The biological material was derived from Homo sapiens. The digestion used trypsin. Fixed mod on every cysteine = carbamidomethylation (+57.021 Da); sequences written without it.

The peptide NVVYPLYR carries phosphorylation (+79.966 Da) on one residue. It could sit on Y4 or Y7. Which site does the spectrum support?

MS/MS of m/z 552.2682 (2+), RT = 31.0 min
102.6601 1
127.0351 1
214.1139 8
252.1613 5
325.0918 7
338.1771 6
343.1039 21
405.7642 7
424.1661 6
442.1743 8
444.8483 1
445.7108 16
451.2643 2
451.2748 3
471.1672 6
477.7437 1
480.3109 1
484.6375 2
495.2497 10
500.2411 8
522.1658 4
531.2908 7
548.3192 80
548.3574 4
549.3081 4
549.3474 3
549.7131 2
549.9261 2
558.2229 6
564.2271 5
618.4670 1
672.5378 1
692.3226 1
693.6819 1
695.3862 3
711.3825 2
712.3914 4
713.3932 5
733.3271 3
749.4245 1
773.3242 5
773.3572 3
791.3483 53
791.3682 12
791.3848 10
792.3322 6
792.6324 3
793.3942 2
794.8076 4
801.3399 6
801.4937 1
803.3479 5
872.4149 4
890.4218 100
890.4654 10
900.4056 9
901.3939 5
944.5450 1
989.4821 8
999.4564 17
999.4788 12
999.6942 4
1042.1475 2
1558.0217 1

The modification sits at Y4, so the peptide is NVVY(+79.97)PLYR. There is a fit between y2 at 338.1771, y3 at 451.2643 and y4 at 548.3192 and Y4, and none between y2 at 338.1771, y3 at 451.2643 and y4 at 548.3192 and Y7.

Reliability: almost certain, 99%
Matched peaks: 338.18 y2, 451.26 y3, 548.32 y4, 791.35 y5, 890.42 y6, 445.71 y6²⁺, 989.48 y7, 495.25 y7²⁺, 531.29 y4-NH3, 343.10 int VY(+79.97), 442.17 int VVY(+79.97)